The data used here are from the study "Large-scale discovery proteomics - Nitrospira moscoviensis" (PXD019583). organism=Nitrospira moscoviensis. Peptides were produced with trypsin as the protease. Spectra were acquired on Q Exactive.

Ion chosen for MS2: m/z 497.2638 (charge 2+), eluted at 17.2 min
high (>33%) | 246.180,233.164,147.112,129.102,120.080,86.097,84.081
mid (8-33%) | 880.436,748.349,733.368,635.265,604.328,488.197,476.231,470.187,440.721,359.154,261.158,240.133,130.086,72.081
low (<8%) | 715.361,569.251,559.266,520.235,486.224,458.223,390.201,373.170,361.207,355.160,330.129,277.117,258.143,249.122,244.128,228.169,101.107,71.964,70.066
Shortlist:
- LFEKDDVK (secure, 99%)
PTMs: none | Elemental formula: C45H72N10O15 | Theoretical neutral mass: 992.5179 Da | Intensity explained: 94% | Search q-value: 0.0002 | Taxon: Nitrospira moscoviensis | Observed mass: 992.513 Da | Stretches of unproven order: none
Identified fragments:
  72.081 immonium V
  84.081 immonium K-NH3
  86.097 immonium L/I
  101.107 immonium K
  120.080 immonium F
  129.102 y1-H2O
  130.086 y1-NH3
  147.112 y1
  228.169 y2-H2O
  233.164 a2
  240.133 int(EK-H2O)
  244.128 int(KD)
  246.180 y2
  249.122 int(FE-CO)
  258.143 int(EK)
  261.158 b2
  277.117 int(FE)
  330.129 int(DDV)
  355.160 int(EKD-H2O)
  359.154 int(KDD)
  361.207 y3
  373.170 int(EKD)
  390.201 b3
  440.721 y7++
  458.223 y4-H2O
  476.231 y4
  488.197 int(EKDD)
  520.235 int(FEKD)
  604.328 y5
  715.361 y6-H2O
  733.368 y6
  748.349 b6
  880.436 y7